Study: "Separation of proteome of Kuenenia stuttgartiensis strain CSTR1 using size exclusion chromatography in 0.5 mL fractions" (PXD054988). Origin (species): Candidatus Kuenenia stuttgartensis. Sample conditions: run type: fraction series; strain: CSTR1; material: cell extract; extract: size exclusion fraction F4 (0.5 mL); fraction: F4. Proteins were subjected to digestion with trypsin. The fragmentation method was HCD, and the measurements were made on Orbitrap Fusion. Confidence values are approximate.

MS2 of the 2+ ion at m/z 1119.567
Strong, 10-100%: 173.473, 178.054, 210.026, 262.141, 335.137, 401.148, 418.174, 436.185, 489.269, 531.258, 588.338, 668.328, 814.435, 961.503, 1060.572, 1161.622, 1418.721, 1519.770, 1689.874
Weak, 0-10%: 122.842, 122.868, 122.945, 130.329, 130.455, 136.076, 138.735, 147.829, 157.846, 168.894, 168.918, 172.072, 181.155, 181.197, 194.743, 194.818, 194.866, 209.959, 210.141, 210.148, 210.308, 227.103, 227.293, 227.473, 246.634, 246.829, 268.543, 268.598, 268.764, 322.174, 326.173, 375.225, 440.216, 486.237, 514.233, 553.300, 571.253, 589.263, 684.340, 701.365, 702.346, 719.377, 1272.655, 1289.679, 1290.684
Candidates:
1) GNYTLGLTEQTVFPEVNIDK [near certain]
Elemental formula: C100H156N24O34
Intensity explained: 66%
Bonds covered: 15 of 19
Observed mass: 2237.119 Da
Stretches of unproven order: G1-N2, G6-L7, P14-E15, D19-K20
Identified fragments: 814.44 [y7], 961.50 [y8], 489.27 [y4], 1519.77 [y13], 1418.72 [y12], 588.34 [y5], 1161.62 [y10], 1060.57 [y9], 418.17 [b4-H2O], 1689.87 [y15], 436.19 [b4], 262.14 [y2], 668.33 [int. PEVNID], 531.26 [b5-H2O], 335.14 [b3], 701.37 [b7-H2O], 702.35 [b7-NH3], 440.22 [int. PEVN], 136.08 [immonium Y], 227.10 [int. PE], 1290.68 [y11 iso1], 719.38 [b7], 553.30 [int. PEVNI], 1289.68 [y11], 1272.66 [y11-NH3], 589.26 [b6-NH3], 172.07 [b2], 326.17 [int. PEV], 375.23 [y3]